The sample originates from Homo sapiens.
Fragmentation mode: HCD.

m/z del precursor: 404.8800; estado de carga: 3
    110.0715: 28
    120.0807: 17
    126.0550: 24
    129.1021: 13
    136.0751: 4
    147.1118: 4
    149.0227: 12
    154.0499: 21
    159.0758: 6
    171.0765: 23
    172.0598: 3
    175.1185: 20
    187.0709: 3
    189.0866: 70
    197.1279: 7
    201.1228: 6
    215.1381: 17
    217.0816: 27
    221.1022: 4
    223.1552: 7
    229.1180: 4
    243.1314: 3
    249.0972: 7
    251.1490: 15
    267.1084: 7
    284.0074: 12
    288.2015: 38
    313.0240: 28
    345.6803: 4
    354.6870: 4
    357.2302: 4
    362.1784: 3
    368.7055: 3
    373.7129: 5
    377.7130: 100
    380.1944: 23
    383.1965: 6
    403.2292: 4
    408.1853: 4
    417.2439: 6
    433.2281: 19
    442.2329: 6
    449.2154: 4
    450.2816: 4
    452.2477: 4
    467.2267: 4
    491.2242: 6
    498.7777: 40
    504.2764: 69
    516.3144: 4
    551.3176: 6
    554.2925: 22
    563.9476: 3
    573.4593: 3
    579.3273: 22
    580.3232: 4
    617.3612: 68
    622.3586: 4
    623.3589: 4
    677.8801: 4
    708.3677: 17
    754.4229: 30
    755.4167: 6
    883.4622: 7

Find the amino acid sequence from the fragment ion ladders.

With a charge of 3+, the precursor at m/z 404.8800 amounts to 1211.618 Da as a neutral molecule.

Stepping through the y ions from the C-terminus, beginning from water plus a proton (19.018):
y1 175.1185: +156.1007 = R
y2 288.2015: +113.0830 = L/I
y3 417.2439: +129.0424 = E
y4 504.2764: +87.0325 = S
y5 617.3612: +113.0848 = L/I
y6 754.4229: +137.0617 = H
y7 883.4622: +129.0393 = E
Beyond the last y ion, up to the whole peptide (MH+): 329.16 = a gap (residues unknown)

Together the steps give [329.16]EHLSELR, with each open stretch written as its mass. L = Leu or Ile.

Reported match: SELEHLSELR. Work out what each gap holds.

329.16 Da is SEL, whose residues add up to 329.159.
Its calculated mass is 1211.615 Da, and the precursor gives 1211.618.

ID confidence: high
Identified fragments:
m/z 175.12: y1 +R
m/z 288.20: y2 +L
m/z 417.24: y3 +E
m/z 504.28: y4 +S
m/z 617.36: y5 +L
m/z 754.42: y6 +H
m/z 377.71: y6²⁺
m/z 883.46: y7 +E
m/z 442.23: y7²⁺
m/z 498.78: y8²⁺ +L
m/z 217.08: b2 +SE
m/z 368.71: y6-H2O²⁺
m/z 433.23: y7-H2O²⁺
m/z 554.29: y9-H2O²⁺
m/z 189.09: a2
m/z 201.12: internal LS
m/z 215.14: internal EL-CO
m/z 223.16: internal HL-CO
m/z 243.13: internal EL
m/z 249.10: internal EH-H2O
m/z 251.15: internal HL
m/z 267.11: internal EH
m/z 362.18: internal LEH-H2O
m/z 380.19: internal LEH
m/z 467.23: internal EHLS
m/z 110.07: imm. H